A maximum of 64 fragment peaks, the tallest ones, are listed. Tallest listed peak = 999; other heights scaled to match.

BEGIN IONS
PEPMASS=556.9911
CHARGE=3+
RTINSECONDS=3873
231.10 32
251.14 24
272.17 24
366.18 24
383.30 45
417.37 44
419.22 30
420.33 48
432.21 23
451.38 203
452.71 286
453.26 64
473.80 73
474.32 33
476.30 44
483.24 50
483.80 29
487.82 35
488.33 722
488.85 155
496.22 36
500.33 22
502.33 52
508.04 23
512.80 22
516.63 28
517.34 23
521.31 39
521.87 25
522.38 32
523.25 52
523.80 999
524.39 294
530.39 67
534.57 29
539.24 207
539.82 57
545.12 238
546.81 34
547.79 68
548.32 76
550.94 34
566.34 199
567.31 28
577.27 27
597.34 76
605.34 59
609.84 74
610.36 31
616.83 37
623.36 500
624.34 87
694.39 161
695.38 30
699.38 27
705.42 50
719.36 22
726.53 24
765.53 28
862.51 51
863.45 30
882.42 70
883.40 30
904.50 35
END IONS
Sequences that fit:
- [TMTpro]-LVMGQAAAGDK[TMTpro] (prob. 99%)
PTMs: a TMTpro tag on the N-terminus and a TMTpro tag on K11
Formula: C60[13C]14H127N15[15N]4O21S
Monoisotopic mass: 1667.9526 Da
Backbone bonds with an ion: 7 of 10
Protein match: Ig-like domain repeat protein (KY5_5117, A0A291QFC0)
Protein's organism: Streptomyces formicae
Stretches of unproven order: L1-V2, M3-G4, Q5-A6
Annotated peaks: {"451.38": "y1", "452.71": "b6(2+)", "488.33": "b7(2+)", "517.34": "b2", "523.80": "b8(2+)", "566.34": "y2", "567.31": "y2 isotope", "623.36": "y3", "624.34": "y3 isotope", "694.39": "y4", "695.38": "y4 isotope", "705.42": "b4", "765.53": "y5", "904.50": "b6"}

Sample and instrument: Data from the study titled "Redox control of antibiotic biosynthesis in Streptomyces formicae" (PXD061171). Sample: Streptomyces formicae. Biomass from SFM agar (5 days, cellophane) lysed in SDS, chloroform/methanol precipitation, trypsin digestion in SDC, TMT16plex labelling, pooled, high-pH reversed-phase fractionation, LC-MS/MS on Orbitrap Eclipse. Sample details: material: whole-cell biomass; medium: SFM agar; time: 5 days growth. The proteins underwent trypsin digestion. Acquisition details: instrument Orbitrap Eclipse, fragmentation CID. Fragments were measured at unit resolution, so match them within 0.5 m/z.